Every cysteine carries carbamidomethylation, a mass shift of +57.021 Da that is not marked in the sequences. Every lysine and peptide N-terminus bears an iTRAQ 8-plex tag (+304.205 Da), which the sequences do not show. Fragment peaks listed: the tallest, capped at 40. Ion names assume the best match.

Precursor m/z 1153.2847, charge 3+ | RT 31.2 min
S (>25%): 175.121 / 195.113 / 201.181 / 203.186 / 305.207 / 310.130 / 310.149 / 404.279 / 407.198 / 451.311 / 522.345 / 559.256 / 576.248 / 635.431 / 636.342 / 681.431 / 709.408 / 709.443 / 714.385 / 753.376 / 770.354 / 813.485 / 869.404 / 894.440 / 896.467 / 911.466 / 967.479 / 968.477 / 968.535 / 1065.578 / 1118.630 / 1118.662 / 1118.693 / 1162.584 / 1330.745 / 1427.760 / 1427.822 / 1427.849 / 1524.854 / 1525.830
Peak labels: 451.311 -> y1+, 522.345 -> y2+, 635.431 -> y3+, 1118.662 -> y8+, 1330.745 -> y10+, 1427.822 -> y11+, 714.385 -> y11++, 1524.854 -> y12+, 404.279 -> b1+, 709.408 -> b4+, 911.466 -> b6+, 968.477 -> b7+, 1162.584 -> b9+, 305.207 -> tag ion
Possible peptides:
#1 VTGFSDGPPPPSYNNVPPPDPSGIELAK (very likely, 90%)
Elemental formula: C143[13C]14H241N37[15N]2O48; Error: +8.6 ppm

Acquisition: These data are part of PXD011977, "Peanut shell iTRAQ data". The sample derives from Arachis hypogaea. Experimental condition: run type: fraction series; material: shell; extract: high-pH reversed-phase peptide fraction; itraq channels: mixed treatment conditions. Digestion was done with trypsin. The instrument in this experiment was TripleTOF 5600.